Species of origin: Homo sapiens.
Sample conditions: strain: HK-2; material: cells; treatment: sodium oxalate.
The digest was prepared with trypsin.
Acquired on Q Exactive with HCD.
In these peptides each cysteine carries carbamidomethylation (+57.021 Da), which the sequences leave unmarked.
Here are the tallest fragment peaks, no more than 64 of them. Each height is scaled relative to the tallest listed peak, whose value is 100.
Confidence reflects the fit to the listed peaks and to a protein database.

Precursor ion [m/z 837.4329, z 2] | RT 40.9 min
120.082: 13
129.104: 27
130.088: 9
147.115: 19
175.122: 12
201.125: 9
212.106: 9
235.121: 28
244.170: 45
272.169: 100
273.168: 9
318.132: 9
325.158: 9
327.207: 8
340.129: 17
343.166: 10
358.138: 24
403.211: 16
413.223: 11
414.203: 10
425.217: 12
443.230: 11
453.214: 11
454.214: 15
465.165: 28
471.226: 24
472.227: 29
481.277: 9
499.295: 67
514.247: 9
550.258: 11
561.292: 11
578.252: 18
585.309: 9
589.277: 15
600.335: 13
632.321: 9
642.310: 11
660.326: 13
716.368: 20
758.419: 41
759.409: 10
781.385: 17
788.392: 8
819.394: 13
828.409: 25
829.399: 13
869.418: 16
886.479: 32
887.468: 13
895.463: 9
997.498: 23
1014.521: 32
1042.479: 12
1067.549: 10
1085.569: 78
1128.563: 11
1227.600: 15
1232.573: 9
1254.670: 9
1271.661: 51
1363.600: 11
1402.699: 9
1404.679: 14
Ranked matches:
1. TGLMWAQQGTTPGTPK - confident
Mods: none
Elemental formula: C73H116N20O23S
Bond coverage: 10 of 15
Protein's organism: Homo sapiens
Measured neutral mass: 1672.851 Da
Residues whose order the peaks leave open: T1-L3, G9-T10, P12-T14
Matched peaks:
129.104 → y1-H2O
130.088 → y1-NH3
147.115 → y1
244.170 → y2
272.169 → b3
318.132 → int(MW)
327.207 → y3-H2O
403.211 → b4
481.277 → y5-H2O
499.295 → y5
514.247 → int(WAQQ)
561.292 → a5
589.277 → b5
600.335 → y6
642.310 → b6-H2O
660.326 → b6
758.419 → y8
788.392 → b7
828.409 → parent-H2O++
886.479 → y9
997.498 → y10-NH3
1014.521 → y10
1067.549 → y11-H2O
1085.569 → y11
1271.661 → y12
1402.699 → y13